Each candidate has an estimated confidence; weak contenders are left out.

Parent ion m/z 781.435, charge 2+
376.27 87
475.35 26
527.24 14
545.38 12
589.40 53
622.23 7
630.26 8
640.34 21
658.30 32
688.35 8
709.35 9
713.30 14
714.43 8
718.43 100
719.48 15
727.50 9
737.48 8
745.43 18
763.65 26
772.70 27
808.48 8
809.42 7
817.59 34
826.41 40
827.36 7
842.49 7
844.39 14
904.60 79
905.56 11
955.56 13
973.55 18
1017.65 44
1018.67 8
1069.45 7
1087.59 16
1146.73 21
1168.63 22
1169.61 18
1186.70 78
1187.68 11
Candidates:
1. SGSALELSVENVK(tmt) (99%)
PTMs: a TMT 6/10/11-plex tag on K13
Calculated mass: 1560.8562 Da
Explained intensity: 87%
Bonds covered: 8 of 12
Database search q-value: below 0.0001
From protein: Protein phosphatase 1B (PPM1B, O75688)
Species: Homo sapiens
Neutral mass: 1560.855 Da
Peaks accounted for: y1 376.27 | y2 475.35 | y3 589.40 | y4 718.43 | y5 817.59 | y6 904.60 | y7 1017.65 | y8 1146.73 | b6 545.38 | b7 658.30 | b8 745.43 | b9 844.39 | b10 973.55 | b11 1087.59 | b12 1186.70 | b6-H2O 527.24 | b7-H2O 640.34 | b8-H2O 727.50 | b9-H2O 826.41 | b10-H2O 955.56 | b11-H2O 1069.45 | b12-H2O 1168.63 | precursor-H2O++ 772.70 | y4 13C 719.48 | b9-H2O 13C 827.36 | y6 13C 905.56 | y7 13C 1018.67 | b12 13C 1187.68

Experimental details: The analysed material came from Homo sapiens. Recorded for this sample: strain: SH-SY5Y; material: cell lysate; extract: streptavidin enrichment of probe-labelled proteins. Proteins were subjected to digestion with trypsin. The instrument in this experiment was Orbitrap Fusion Lumos; ions were fragmented by CID. Expect fragment mass errors of up to 0.5 m/z.